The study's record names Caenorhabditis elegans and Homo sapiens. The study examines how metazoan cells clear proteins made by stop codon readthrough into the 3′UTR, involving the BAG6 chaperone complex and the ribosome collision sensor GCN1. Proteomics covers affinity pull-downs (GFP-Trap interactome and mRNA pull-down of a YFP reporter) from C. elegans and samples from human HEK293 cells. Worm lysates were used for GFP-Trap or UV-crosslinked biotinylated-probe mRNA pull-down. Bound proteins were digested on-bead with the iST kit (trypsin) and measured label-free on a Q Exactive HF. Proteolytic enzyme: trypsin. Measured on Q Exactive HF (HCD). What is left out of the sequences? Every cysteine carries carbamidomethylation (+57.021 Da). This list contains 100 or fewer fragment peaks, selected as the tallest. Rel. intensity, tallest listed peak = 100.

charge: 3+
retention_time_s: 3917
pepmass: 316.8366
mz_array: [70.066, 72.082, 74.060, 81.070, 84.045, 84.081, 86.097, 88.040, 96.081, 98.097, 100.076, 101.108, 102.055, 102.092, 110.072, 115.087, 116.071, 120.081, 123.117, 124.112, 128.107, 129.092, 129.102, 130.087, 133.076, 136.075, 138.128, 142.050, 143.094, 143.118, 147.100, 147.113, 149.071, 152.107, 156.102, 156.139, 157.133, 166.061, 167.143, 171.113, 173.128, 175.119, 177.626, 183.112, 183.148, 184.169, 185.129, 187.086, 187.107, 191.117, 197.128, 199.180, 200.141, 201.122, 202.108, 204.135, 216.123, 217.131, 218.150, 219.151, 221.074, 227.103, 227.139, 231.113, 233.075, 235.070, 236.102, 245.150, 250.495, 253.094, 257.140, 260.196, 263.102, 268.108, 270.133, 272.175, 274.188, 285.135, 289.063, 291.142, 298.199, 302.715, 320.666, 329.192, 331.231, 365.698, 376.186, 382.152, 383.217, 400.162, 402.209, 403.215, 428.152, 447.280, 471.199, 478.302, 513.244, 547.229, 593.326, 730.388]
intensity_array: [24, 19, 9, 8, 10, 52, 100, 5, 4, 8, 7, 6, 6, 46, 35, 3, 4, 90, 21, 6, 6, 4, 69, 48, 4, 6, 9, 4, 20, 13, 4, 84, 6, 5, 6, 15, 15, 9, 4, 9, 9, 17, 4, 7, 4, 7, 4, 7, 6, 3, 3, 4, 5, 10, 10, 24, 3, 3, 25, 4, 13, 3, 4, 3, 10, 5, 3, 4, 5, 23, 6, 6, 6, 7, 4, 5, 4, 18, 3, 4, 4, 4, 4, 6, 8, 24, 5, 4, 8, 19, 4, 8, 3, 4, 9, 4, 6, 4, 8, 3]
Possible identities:
- AFHDFLAK	very high, 99%
PTMs: none | Precursor error: +1.5 ppm | Intensity explained: 52% | Cleavages seen: 6 of 7 | Order taken from the database: A1-F2
Fragment assignments:
86.097	imm(L/I)
120.081	imm(F)
147.113	y1
129.102	y1-H2O
84.081	imm(K-NH3)
130.087	y1-NH3
110.072	imm(H)
218.150	y2
365.698	y6++
400.162	int FHD
201.122	y2-NH3
471.199	b4
74.060	y1++
593.326	y5
331.231	y3
101.108	imm(K)
513.244	int HDFL
88.040	imm(D)
200.141	y2-H2O
376.186	int DFL
478.302	y4
219.151	y2 isotope
547.229	int FHDF
236.102	b4++
191.117	a2
730.388	y6